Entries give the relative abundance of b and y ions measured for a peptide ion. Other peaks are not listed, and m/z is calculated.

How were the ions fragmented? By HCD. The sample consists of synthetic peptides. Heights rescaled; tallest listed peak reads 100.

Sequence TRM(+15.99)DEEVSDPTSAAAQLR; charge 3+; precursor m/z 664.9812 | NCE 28
(175.119 : 12) (y1)
(288.203 : 6) (y2)
(389.655 : 15) (b6²⁺)
(416.262 : 11) (y3)
(439.190 : 17) (b7²⁺)
(457.756 : 85) (y9²⁺)
(482.706 : 7) (b8²⁺)
(487.299 : 30) (y4)
(515.270 : 6) (y10²⁺)
(520.218 : 2) (b4)
(540.219 : 9) (b9²⁺)
(558.336 : 60) (y5)
(588.745 : 3) (b10²⁺)
(629.373 : 49) (y6)
(639.269 : 8) (b11²⁺)
(649.261 : 11) (b5)
(716.405 : 80) (y7)
(778.304 : 71) (b6)
(817.453 : 35) (y8)
(877.372 : 34) (b7)
(914.505 : 84) (y9)
(964.404 : 19) (b8)
(1029.532 : 9) (y10)
(1079.431 : 100) (b9)
(1116.564 : 14) (y11)
(1277.531 : 2) (b11)

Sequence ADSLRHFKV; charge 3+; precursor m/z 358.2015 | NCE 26
(118.086 : 4) (y1)
(187.071 : 17) (b2)
(246.181 : 23) (y2)
(265.658 : 1) (y4²⁺)
(274.103 : 1) (b3)
(340.677 : 1) (b6²⁺)
(343.708 : 3) (y5²⁺)
(393.250 : 6) (y3)
(400.250 : 6) (y6²⁺)
(443.767 : 69) (y7²⁺)
(478.259 : 7) (b8²⁺)
(501.280 : 100) (y8²⁺)
(530.309 : 4) (y4)
(543.289 : 2) (b5)
(680.347 : 3) (b6)
(686.410 : 5) (y5)
(799.494 : 1) (y6)
(827.416 : 3) (b7)

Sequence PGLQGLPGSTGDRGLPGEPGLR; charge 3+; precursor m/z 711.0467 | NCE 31
(155.081 : 19) (b2)
(175.119 : 6) (y1)
(268.166 : 13) (b3)
(288.203 : 1) (y2)
(363.201 : 1) (y7²⁺)
(396.224 : 12) (b4)
(442.277 : 16) (y4)
(453.246 : 4) (b5)
(526.304 : 10) (y10²⁺)
(566.330 : 10) (b6)
(583.817 : 1) (y11²⁺)
(612.328 : 1) (y12²⁺)
(618.820 : 1) (b13²⁺)
(628.341 : 1) (y6)
(647.331 : 1) (b14²⁺)
(662.852 : 1) (y13²⁺)
(703.873 : 1) (b15²⁺)
(706.368 : 2) (y14²⁺)
(725.394 : 4) (y7)
(734.879 : 3) (y15²⁺)
(783.405 : 100) (y16²⁺)
(839.947 : 7) (y17²⁺)
(845.431 : 2) (b18²⁺)
(868.458 : 41) (y18²⁺)
(895.500 : 2) (y9)
(932.487 : 18) (y19²⁺)
(989.029 : 4) (y20²⁺)
(1017.540 : 12) (y21²⁺)
(1051.601 : 1) (y10)
(1080.532 : 1) (b12)

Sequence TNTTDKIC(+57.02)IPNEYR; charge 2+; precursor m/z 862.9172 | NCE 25
(175.119 : 8) (y1)
(216.098 : 9) (b2)
(317.146 : 9) (b3)
(338.182 : 23) (y2)
(418.193 : 5) (b4)
(533.220 : 18) (b5)
(596.811 : 30) (y9²⁺)
(654.324 : 5) (y10²⁺)
(661.315 : 14) (b6)
(678.321 : 100) (y5)
(704.848 : 12) (y11²⁺)
(755.372 : 26) (y12²⁺)
(774.399 : 42) (b7)
(791.405 : 20) (y6)
(812.393 : 10) (y13²⁺)
(934.430 : 20) (b8)
(951.435 : 87) (y7)
(1047.514 : 44) (b9)
(1064.519 : 60) (y8)
(1192.614 : 18) (y9)
(1307.641 : 17) (y10)
(1387.652 : 17) (b12)
(1408.689 : 8) (y11)